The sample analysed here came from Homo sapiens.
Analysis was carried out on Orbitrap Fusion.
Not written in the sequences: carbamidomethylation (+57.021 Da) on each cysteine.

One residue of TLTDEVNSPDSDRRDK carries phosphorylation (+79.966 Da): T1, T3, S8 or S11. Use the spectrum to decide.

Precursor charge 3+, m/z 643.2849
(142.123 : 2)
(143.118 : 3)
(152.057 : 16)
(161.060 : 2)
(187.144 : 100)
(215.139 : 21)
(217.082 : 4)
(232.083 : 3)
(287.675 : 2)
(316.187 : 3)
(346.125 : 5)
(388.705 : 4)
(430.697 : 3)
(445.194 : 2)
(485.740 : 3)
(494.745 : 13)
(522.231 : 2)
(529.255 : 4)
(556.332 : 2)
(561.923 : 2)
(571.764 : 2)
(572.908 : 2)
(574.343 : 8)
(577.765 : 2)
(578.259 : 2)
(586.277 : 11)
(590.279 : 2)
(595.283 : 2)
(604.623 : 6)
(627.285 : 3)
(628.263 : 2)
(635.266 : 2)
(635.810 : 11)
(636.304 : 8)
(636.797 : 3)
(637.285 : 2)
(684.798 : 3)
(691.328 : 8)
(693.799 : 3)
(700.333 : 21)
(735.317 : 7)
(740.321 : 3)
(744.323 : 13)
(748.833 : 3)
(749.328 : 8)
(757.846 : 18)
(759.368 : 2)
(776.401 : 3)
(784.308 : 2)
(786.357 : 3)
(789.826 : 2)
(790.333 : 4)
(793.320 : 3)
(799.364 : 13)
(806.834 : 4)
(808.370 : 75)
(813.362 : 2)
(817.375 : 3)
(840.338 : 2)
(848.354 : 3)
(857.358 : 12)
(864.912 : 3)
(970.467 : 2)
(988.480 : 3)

The site of modification is S8; the peptide is TLTDEVNS(+79.97)PDSDRRDK. The evidence from y6^2 at 388.705, y8^2 at 494.745 and y6 at 776.401 fits S8 and not S11. S8 accounts for y11^2 at 684.798, y12^2 at 749.328 and y13^2 at 806.834, which T3 cannot do. What is seen for b2 at 215.139, y12^2 at 749.328 and y14^2 at 857.358 fits S8 and does not fit T1.

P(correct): 0.99
Labelled peaks:
187.144 → a2
215.139 → b2
217.082 → int TD
287.675 → y4^2
316.187 → b3
346.125 → int TDE
388.705 → y6^2
445.194 → int TDEV
485.740 → y8-H2O^2
494.745 → y8^2
529.255 → y9-H3PO4^2
556.332 → y4-H2O
574.343 → y4
586.277 → y10-H3PO4^2
635.266 → y10^2
635.810 → y11-H3PO4^2
636.304 → y11-H3PO4^2 13C
636.797 → y11-H3PO4^2 13C2
637.285 → prec-H2O^3
684.798 → y11^2
700.333 → y12-H3PO4^2
740.321 → y12-H2O^2
749.328 → y12^2
757.846 → y13-H3PO4^2
759.368 → y6-NH3
776.401 → y6
806.834 → y13^2
808.370 → y14-H3PO4^2
848.354 → y14-H2O^2
857.358 → y14^2
864.912 → y15-H3PO4^2
970.467 → y8-H2O
988.480 → y8